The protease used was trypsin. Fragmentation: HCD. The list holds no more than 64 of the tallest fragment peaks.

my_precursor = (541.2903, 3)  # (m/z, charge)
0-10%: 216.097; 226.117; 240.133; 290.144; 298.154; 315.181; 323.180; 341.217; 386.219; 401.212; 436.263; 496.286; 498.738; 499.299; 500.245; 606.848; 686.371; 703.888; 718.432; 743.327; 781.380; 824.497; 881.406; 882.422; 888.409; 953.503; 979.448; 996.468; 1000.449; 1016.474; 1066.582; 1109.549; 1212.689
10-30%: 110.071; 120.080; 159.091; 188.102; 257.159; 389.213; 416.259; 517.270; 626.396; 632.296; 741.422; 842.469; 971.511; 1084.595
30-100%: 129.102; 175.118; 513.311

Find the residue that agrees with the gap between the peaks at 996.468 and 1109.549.
Gap of 113.081 observed, consistent with residue mass 113.084 for leucine or isoleucine (L/I).

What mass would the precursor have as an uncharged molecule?
Mass (neutral) 1620.849 Da, computed as (m/z − 1.00728) × 3.

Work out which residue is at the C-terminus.
The residue is arginine (R).

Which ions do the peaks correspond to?
y1 +R = 175.118, y3 +QI = 416.259, y4 +P = 513.311, y4(2+) = 257.159, y5 +L = 626.396, y6 +D = 741.422, y7 +T = 842.469, y8 +E = 971.511, y9 +I = 1084.595, y10 +K = 1212.689, y10(2+) = 606.848, y12(2+) +GH = 703.888, b2 +NT = 216.097, b9 = 996.468, b9(2+) = 498.738, b10 +L = 1109.549, y4-NH3 = 496.286, y8-H2O = 953.503, y9-H2O = 1066.582, b9-NH3 = 979.448, a2 = 188.102, PQ internal = 226.117, GHK internal = 323.180, GHKI internal = 436.263, immonium H = 110.071

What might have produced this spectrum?
NTGHKIETDLPQIR
Assignment confidence: 0.99
Other candidates: none found

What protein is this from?
Sister chromatid cohesion protein PDS5 homolog A (PDS5A, Q29RF7), residues 704 to 717.